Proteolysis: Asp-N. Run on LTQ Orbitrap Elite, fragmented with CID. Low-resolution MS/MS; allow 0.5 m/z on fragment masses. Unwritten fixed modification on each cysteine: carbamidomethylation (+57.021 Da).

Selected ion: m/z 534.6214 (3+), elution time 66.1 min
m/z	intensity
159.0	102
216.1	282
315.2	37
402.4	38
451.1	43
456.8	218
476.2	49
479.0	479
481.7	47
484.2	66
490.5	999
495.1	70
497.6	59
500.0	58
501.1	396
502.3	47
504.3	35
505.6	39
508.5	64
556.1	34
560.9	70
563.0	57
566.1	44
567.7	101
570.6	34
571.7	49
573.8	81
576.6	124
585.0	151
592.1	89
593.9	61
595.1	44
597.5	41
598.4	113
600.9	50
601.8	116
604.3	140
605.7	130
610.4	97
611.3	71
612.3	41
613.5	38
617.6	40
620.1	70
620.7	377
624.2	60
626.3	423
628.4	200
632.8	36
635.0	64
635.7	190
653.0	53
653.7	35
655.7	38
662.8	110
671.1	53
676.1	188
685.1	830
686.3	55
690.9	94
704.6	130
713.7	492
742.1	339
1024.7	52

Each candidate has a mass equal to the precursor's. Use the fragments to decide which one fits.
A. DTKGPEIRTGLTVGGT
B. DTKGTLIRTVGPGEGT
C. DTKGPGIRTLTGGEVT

A, namely DTKGPEIRTGLTVGGT. Series b and y, matched ions: 10 for A, 6 for B and 7 for C.

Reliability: 99%
Assigned peaks: y2-H2O = 159.0; y3-H2O = 216.1; y10-H2O^2 = 479.0; b9^2 = 500.0; b11^2 = 585.0; y12-H2O^2 = 592.1; y12^2 = 600.9; y7 = 604.3; b6-H2O = 610.4; b12-H2O^2 = 626.3; b6 = 628.4; b12^2 = 635.7; b13-H2O^2 = 676.1; b13^2 = 685.1; b14-H2O^2 = 704.6; b14^2 = 713.7; b15^2 = 742.1